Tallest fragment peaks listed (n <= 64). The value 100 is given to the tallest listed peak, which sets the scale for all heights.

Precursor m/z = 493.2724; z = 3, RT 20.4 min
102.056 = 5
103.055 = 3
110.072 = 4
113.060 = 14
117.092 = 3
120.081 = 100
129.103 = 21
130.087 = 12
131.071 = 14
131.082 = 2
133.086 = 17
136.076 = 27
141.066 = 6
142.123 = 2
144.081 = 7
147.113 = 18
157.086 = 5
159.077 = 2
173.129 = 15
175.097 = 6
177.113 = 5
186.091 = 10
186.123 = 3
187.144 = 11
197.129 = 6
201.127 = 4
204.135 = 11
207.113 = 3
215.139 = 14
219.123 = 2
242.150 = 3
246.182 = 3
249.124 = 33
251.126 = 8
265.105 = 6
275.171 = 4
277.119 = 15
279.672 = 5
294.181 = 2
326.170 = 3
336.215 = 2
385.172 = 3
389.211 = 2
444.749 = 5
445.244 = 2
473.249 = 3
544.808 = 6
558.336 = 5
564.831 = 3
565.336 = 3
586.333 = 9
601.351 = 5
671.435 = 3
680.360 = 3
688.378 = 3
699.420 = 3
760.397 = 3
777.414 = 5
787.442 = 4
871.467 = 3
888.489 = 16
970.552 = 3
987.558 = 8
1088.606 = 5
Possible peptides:
#1 FELTVTVREQAGK	99%
Modified residues: none
Chemical formula: C65H108N18O21
Calculated mass: 1476.7936 Da
Intensity explained: 57%
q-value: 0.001
From protein: Large ribosomal subunit protein bL25 (rplY, A0A0K2G7Z5)
Protein's organism: Nitrospira moscoviensis
Precursor neutral mass: 1476.795 Da
Residues whose order the peaks leave open: F1-E2, R8-Q10
Peak identities:
102.056 = 5 <imm E>
103.055 = 3 <unknown>
110.072 = 4 <unknown>
113.060 = 14 <unknown>
117.092 = 3 <unknown>
120.081 = 100 <imm F>
129.103 = 21 <y1-H2O>
130.087 = 12 <y1-NH3>
131.071 = 14 <unknown>
131.082 = 2 <unknown>
133.086 = 17 <unknown>
136.076 = 27 <unknown>
141.066 = 6 <unknown>
142.123 = 2 <unknown>
144.081 = 7 <unknown>
147.113 = 18 <y1>
157.086 = 5 <unknown>
159.077 = 2 <unknown>
173.129 = 15 <unknown>
175.097 = 6 <unknown>
177.113 = 5 <unknown>
186.091 = 10 <unknown>
186.123 = 3 <y2-H2O>
187.144 = 11 <internal LT-CO>
197.129 = 6 <internal LT-H2O>
201.127 = 4 <unknown>
204.135 = 11 <y2>
207.113 = 3 <unknown>
215.139 = 14 <internal LT>
219.123 = 2 <unknown>
242.150 = 3 <unknown>
246.182 = 3 <unknown>
249.124 = 33 <a2>
251.126 = 8 <unknown>
265.105 = 6 <unknown>
275.171 = 4 <y3>
277.119 = 15 <b2>
279.672 = 5 <unknown>
294.181 = 2 <unknown>
326.170 = 3 <unknown>
336.215 = 2 <unknown>
385.172 = 3 <unknown>
389.211 = 2 <unknown>
444.749 = 5 <y8(2+)>
445.244 = 2 <unknown>
473.249 = 3 <unknown>
544.808 = 6 <y10(2+)>
558.336 = 5 <unknown>
564.831 = 3 <unknown>
565.336 = 3 <unknown>
586.333 = 9 <unknown>
601.351 = 5 <y11(2+)>
671.435 = 3 <unknown>
680.360 = 3 <unknown>
688.378 = 3 <y6>
699.420 = 3 <unknown>
760.397 = 3 <unknown>
777.414 = 5 <unknown>
787.442 = 4 <y7>
871.467 = 3 <y8-NH3>
888.489 = 16 <y8>
970.552 = 3 <unknown>
987.558 = 8 <y9>
1088.606 = 5 <y10>

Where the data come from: Origin (species): Nitrospira moscoviensis. Cleavage enzyme: trypsin. Spectra were acquired on Q Exactive.